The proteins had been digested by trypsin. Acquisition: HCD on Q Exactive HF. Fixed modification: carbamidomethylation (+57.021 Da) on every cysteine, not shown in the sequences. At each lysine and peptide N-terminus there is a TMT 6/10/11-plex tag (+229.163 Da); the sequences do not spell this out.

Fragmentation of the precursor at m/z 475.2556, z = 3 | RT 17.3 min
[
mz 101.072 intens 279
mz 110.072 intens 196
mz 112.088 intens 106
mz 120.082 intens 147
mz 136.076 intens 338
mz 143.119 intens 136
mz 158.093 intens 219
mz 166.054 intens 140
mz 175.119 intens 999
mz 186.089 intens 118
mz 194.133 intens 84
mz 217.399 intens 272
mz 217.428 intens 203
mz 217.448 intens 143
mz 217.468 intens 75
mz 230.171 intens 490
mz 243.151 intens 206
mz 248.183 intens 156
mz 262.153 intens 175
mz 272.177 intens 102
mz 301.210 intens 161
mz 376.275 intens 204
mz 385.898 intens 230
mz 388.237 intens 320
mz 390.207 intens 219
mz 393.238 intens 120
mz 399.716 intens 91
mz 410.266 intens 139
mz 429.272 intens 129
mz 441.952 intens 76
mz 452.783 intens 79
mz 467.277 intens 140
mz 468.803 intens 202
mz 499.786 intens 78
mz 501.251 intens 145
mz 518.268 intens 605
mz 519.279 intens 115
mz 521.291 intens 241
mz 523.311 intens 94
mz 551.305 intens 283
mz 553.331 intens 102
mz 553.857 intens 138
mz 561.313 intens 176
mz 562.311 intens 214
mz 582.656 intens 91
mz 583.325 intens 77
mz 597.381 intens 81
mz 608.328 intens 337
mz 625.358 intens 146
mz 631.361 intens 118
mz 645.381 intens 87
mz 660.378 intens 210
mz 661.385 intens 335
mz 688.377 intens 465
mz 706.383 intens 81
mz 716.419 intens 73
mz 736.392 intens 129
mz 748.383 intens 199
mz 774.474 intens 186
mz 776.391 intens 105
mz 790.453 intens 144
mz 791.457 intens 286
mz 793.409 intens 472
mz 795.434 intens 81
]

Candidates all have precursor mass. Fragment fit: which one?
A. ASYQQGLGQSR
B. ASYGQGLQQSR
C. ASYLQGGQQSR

ASYGQGLQQSR, candidate B. Matching b and y ions: 6 for A, 12 for B and 7 for C.

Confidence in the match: confident, 99%
Peaks accounted for:
175.12 y1
262.15 y2
390.21 y3
518.27 y4
631.36 y5
688.38 y6
301.21 b1
388.24 b2
551.31 b3
608.33 b4
736.39 b5
793.41 b6
158.09 y1-17
501.25 y4-17
399.72 y7-18(2+)
776.39 b6-17
523.31 a3
186.09 internal-GQ
101.07 imm Q
112.09 imm R-17
136.08 imm Y
230.17 whole tag